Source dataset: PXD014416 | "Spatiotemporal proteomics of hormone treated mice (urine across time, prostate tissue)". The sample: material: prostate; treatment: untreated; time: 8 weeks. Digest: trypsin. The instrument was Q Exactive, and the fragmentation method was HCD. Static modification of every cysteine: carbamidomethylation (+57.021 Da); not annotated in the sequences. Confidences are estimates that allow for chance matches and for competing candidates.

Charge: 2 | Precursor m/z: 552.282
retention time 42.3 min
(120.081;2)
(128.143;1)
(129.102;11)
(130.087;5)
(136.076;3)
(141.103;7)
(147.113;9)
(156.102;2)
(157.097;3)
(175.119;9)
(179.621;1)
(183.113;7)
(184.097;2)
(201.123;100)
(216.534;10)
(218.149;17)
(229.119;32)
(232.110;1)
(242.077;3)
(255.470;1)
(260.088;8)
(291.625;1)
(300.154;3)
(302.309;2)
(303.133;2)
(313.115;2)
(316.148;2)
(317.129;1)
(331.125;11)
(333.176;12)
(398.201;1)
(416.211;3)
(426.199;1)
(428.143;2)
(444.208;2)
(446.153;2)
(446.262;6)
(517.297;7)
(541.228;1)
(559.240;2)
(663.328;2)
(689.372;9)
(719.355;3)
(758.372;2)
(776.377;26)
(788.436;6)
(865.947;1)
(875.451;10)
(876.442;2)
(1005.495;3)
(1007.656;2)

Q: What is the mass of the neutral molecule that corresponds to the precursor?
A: A neutral mass of 1102.549 Da follows from (m/z − 1.00728) × 2.

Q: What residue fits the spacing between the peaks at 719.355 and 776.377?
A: The two peaks differ by 57.022; this matches glycine (G), residue mass 57.021.

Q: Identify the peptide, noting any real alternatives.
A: DLVGSDALDAK, 0.99

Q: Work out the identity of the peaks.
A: 201.123 is a2, 229.119 is b2, 776.377 is y8, 218.149 is y2, 333.176 is y3, 129.102 is y1-H2O, 331.125 is internal GSDA, 875.451 is y9, 147.113 is y1, 260.088 is internal GSD, 517.297 is y5, 446.262 is y4, 130.087 is y1-NH3, 242.077 is internal GSD-H2O, 719.355 is y7, 300.154 is internal DAL, 758.372 is y8-H2O, 316.148 is y3-NH3
Likely also present: VGCVWQTVR/2 at m/z 552.79, with 157.097 is b2, 175.119 is y1, 317.129 is b3, 689.372 is y5, 788.436 is y6, 1005.495 is y8